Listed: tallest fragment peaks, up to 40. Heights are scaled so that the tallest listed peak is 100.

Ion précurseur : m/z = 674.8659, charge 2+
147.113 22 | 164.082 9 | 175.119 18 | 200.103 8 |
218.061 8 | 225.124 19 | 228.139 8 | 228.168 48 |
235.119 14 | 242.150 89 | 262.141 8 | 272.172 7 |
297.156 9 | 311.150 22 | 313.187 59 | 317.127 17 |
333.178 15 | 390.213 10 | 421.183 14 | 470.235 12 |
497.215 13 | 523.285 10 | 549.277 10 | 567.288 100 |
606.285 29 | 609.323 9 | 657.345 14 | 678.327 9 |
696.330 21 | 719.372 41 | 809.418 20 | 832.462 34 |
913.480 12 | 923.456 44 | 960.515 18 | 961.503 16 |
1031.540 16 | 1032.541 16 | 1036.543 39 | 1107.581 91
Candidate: LQALNLEPHADK 99%
Formula: C59H97N17O19 | Calculated mass: 1347.7147 Da | Intensity explained: 63% | Bonds covered: 10 of 11 | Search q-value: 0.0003 | Measured neutral mass: 1347.717 Da | Stretches of unproven order: L1-Q2
Peak identities:
y1 147.113
y2 262.141
y3 333.178
y4 470.235
y5 567.288
y6 696.330
y7 809.418
y8 923.456
y9 1036.543
y10 1107.581
b2 242.150
b3 313.187
y5-H2O 549.277
y6-H2O 678.327
y11-H2O 2+ 609.323
b2-NH3 225.124
b5-NH3 523.285
QA internal 200.103
PH internal 235.119
PHAD internal 421.183
Likely also present: VGC[+57.0215]AQLLSESQR (2+), giving y1 175.119, b3 317.127, y3 390.213, y5 606.285, y6 719.372, y8 960.515

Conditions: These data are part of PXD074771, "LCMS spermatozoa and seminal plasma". The material is from Equus caballus. Conditions of this sample: material: seminal plasma. The peptides result from digestion with trypsin. Instrument used: Q Exactive HF. Fragmentation used: HCD.